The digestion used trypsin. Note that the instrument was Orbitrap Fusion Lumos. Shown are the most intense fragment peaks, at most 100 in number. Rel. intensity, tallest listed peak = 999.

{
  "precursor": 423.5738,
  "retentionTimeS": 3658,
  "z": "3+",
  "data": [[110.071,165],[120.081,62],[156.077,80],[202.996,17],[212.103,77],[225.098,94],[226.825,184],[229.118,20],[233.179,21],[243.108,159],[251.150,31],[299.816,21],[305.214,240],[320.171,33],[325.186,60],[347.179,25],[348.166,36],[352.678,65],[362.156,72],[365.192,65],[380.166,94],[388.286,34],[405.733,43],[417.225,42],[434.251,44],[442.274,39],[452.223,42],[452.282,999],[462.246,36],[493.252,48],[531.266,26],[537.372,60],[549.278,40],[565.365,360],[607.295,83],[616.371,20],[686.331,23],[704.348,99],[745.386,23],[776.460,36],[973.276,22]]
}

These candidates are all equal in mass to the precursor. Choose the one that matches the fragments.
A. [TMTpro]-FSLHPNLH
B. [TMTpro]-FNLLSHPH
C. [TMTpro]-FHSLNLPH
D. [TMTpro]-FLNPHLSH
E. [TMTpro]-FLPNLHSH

Option E: [TMTpro]-FLPNLHSH.

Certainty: almost certain
What each peak is: y1 = 156.08, y2 = 243.11, y3 = 380.17, y4 = 493.25, y5 = 607.30, y6 = 704.35, y6²⁺ = 352.68, b1 = 452.28, b2 = 565.37, b4 = 776.46, y2-H2O = 225.10, y3-H2O = 362.16, y6-H2O = 686.33, a2 = 537.37, internal PN = 212.10, internal LH = 251.15, internal LPN = 325.19, internal NLH = 365.19, internal NLHS = 452.22, internal PNLH = 462.25, internal PNLHS = 549.28, immonium H = 110.07, immonium F = 120.08, cleaved tag = 305.21